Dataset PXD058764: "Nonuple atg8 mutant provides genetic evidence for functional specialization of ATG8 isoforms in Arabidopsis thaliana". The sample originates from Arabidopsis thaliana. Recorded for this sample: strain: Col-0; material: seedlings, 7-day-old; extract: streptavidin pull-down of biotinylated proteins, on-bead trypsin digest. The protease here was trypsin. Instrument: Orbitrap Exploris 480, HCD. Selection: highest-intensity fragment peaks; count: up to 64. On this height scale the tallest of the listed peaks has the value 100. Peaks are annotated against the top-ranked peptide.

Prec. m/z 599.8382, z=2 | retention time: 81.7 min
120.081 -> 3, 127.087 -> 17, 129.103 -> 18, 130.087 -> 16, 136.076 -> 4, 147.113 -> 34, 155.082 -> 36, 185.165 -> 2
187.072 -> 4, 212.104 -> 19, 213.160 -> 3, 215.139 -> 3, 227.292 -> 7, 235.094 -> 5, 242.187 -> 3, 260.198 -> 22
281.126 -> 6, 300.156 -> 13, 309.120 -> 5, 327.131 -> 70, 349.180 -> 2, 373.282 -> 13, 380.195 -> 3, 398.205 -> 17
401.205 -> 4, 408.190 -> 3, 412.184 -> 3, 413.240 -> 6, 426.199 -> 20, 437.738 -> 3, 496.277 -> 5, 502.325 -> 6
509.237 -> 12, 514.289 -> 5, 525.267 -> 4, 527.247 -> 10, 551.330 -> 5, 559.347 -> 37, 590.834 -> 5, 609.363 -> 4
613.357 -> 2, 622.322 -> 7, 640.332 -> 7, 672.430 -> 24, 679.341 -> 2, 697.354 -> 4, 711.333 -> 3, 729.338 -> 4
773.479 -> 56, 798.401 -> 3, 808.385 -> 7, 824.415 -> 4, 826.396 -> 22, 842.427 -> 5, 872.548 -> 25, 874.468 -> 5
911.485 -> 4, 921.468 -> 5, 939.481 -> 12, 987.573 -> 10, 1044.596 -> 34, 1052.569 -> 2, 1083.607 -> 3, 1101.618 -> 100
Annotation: 147.11 is y1 +K | 260.20 is y2 +L | 373.28 is y3 +L | 502.33 is y4 +E | 559.35 is y5 +G | 672.43 is y6 +I | 773.48 is y7 +T | 872.55 is y8 +V | 987.57 is y9 +D | 1044.60 is y10 +G | 1101.62 is y11 +G | 155.08 is b2 +PG | 212.10 is b3 +G | 327.13 is b4 +D | 426.20 is b5 +V | 527.25 is b6 +T | 640.33 is b7 +I | 697.35 is b8 +G | 826.40 is b9 +E | 939.48 is b10 +L | 1052.57 is b11 +L | 129.10 is y1-H2O | 130.09 is y1-NH3 | 242.19 is y2-H2O | 514.29 is y10-NH3^2 | 1083.61 is y11-H2O | 309.12 is b4-H2O | 408.19 is b5-H2O | 509.24 is b6-H2O | 622.32 is b7-H2O | 679.34 is b8-H2O | 808.39 is b9-H2O | 921.47 is b10-H2O | 127.09 is a2 | 398.21 is a5 | 798.40 is a9 | 911.49 is a10 | 590.83 is parent-H2O^2 | 187.07 is int GE | 215.14 is int TI | 300.16 is int IGE | 401.21 is int TIGE | 413.24 is int IGEL
Plausible peptides:
1. PGGDVTIGELLK (confident, 99%)
Explained intensity: 90% | Bonds covered: 11 of 11 | Stretches of unproven order: none